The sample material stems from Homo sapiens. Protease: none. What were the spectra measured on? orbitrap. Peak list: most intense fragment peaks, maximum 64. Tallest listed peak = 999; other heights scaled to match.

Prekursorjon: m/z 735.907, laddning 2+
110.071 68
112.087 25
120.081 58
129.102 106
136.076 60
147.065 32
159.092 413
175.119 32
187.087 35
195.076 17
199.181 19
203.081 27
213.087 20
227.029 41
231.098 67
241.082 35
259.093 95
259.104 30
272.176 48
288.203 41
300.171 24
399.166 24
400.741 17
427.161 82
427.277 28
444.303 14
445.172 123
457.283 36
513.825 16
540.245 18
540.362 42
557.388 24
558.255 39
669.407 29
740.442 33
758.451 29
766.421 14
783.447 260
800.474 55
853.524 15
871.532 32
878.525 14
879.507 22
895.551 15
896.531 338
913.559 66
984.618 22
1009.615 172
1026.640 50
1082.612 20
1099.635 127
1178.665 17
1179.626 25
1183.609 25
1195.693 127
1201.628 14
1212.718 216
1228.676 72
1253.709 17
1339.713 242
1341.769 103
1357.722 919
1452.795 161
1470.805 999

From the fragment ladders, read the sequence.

The 2+ precursor ion, m/z 735.907, has neutral mass 1469.799 Da.

Beginning at water plus a proton (19.018), read the y ions from the C-terminus:
y2 288.203: +269.185 = possibly L/I + R (order not shown)
y3 444.303: +156.100 = R
y4 557.388: +113.085 = L/I
y6 800.474: +243.086 = possibly D + Q, or E + N, or G + W (order not shown)
y7 913.559: +113.085 = L/I
y8 1026.640: +113.081 = L/I
y9 1212.718: +186.078 = W
y10 1341.769: +129.051 = E
Step from the final y ion to the whole peptide (MH+): 129.04 = E

b-ion ladder, read starting at the N-terminus, from a single proton (1.007):
b2 259.093: +258.086 = possibly E + E
b3 445.172: +186.079 = W
b4 558.255: +113.083 = L/I
b ion 1183.609: +625.354 = a gap, left open
b ion 1339.713: +156.104 = R
The last b ion falls 113.08 short of MH+ minus water, which corresponds to L/I

These singly charged ions give only part of the sequence: EEWLL[243.086 Da]LRRL. Each L may be isoleucine.

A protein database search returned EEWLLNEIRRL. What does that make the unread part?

243.086: NE, 243.086 by calculation
Its calculated mass is 1469.799 Da, and the precursor gives 1469.799.

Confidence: confident
Marked peaks:
ion	m/z
immonium R-17	112.087
immonium W	159.092
a2	231.098
b2-18	241.082
b2	259.093
WL-28 internal	272.176
y2	288.203
WL internal	300.171
y6^2	400.741
b3-18	427.161
y3-17	427.277
y3	444.303
b3	445.172
y7^2	457.283
y8^2	513.825
b4-18	540.245
y4-17	540.362
y4	557.388
b4	558.255
y5-17	669.407
y6-17	783.447
y6	800.474
y7-18	895.551
y7-17	896.531
y7	913.559
y8-17	1009.615
y8	1026.640
b9	1183.609
y9-17	1195.693
y9	1212.718
b10	1339.713
y10	1341.769
precursor	1470.805